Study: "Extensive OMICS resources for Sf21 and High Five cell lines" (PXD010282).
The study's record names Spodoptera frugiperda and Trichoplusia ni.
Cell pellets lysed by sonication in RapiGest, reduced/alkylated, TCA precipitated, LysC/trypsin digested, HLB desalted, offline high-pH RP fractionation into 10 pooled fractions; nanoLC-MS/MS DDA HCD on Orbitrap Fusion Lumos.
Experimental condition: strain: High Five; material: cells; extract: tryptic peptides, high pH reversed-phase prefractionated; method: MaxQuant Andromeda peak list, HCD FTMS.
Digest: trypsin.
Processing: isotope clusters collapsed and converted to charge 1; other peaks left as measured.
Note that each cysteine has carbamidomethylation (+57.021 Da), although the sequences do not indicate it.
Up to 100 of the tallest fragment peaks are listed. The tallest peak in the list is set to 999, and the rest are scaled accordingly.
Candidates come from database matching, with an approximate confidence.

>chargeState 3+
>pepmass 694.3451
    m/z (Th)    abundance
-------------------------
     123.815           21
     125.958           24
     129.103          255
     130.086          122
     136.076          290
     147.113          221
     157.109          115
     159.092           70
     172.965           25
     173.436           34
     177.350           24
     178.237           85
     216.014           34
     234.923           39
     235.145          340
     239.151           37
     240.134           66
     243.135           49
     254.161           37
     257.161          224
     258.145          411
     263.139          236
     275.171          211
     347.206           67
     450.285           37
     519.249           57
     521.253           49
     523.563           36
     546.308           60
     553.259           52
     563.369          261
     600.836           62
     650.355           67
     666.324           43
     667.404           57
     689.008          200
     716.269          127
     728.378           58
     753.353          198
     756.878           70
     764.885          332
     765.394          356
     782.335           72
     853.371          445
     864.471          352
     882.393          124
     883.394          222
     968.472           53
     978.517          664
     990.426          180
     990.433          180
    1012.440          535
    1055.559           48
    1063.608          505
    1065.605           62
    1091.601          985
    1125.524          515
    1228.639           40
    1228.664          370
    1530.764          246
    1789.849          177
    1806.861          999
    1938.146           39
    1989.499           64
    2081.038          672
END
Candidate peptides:
1. RPPVIWDNLHANDYDQK (prob. 99%)
Modifications: none | Theoretical neutral mass: 2080.0126 Da | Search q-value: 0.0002 | Precursor neutral mass: 2080.013 Da | Residues the ladder does not order: R1-P2, P3-V4, W6-D7, N12-D13, Y14-D15
Explained peaks: y1-H2O (129.103); y1-NH3 (130.086); imm(Y) (136.076); y1 (147.113); imm(W) (159.092); b2 (254.161); y2-H2O (257.161); y2-NH3 (258.145); y2 (275.171); b4 (450.285); b9++ (546.308); y4 (553.259); b5 (563.369); b11++ (650.355); b13++ (764.885); y6 (782.335); y7 (853.371); b7 (864.471); b8 (978.517); y8 (990.426); a9 (1063.608); b9 (1091.601); b10 (1228.664); b15-NH3 (1789.849); b15 (1806.861)